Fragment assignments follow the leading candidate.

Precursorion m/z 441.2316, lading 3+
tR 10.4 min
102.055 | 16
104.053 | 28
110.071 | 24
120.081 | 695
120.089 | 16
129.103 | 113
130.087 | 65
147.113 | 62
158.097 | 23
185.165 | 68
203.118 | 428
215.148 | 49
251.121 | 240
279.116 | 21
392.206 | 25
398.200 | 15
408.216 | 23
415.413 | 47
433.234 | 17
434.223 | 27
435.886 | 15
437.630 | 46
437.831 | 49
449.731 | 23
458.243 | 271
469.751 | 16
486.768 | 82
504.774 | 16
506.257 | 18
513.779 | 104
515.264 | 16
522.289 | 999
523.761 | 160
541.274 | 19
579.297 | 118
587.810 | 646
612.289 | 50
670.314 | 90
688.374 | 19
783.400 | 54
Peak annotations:
102.06	immonium E
104.05	immonium M
120.08	immonium F
129.10	y1-H2O
130.09	y1-NH3
147.11	y1
251.12	a2
279.12	b2
392.21	y9(3+)
486.77	y7(2+)
513.78	y8-NH3(2+)
522.29	y8(2+)
579.30	y9-NH3(2+)
587.81	y9(2+)
688.37	y5
What it could be:
1) FMAQRQQREK 99%
PTMs: none
Monoisotopic mass: 1320.6721 Da
Precursor mass error: +0.7 ppm
Share of listed intensity explained: 67%
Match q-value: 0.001
Organism: Mus musculus

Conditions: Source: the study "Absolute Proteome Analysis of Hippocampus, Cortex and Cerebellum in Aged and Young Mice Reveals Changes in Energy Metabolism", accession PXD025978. The origin of the sample is Mus musculus. The sample: strain: C57BL/10J; extract: SDS lysate, MED FASP LysC and trypsin digest. The proteins had been digested by trypsin. Run on Q Exactive HF, fragmented with HCD.